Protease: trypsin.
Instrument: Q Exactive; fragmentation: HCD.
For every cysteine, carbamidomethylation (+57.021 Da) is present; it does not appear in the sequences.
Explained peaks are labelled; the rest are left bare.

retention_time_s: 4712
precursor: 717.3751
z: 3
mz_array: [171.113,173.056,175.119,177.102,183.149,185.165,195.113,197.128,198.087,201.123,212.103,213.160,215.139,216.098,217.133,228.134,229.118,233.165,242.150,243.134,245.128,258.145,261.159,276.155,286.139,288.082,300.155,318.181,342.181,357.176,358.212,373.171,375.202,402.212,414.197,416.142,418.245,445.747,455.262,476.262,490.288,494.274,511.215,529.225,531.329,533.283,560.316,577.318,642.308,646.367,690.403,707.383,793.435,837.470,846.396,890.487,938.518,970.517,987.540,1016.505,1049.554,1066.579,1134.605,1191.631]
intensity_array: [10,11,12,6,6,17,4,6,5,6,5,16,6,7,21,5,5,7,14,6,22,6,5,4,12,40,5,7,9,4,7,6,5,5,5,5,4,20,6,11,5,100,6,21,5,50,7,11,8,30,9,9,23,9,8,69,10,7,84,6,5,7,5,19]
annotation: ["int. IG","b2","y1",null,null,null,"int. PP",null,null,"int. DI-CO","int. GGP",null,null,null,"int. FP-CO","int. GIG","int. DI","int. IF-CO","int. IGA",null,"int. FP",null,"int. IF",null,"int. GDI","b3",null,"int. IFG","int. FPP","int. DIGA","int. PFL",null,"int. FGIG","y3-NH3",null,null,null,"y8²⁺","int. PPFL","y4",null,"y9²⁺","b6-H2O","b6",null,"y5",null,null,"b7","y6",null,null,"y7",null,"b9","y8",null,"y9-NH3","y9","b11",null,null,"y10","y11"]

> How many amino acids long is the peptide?
The peptide has 21 residues.

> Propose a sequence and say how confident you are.
1. DGDIGAIFGIGFPPFLGGPFR | 99%

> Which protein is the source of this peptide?
enoyl-CoA hydratase (fadJ, B6EJ25), residues 653 to 673.

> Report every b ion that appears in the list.
b2, b3, b6, b7, b9 and b11.

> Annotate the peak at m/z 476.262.
Peak m/z 476.262 -> y4: the last 4 residues (GPFR), charge 1+.

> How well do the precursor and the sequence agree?
Referenced to the computed m/z of 717.3738, the error is +1.8 ppm.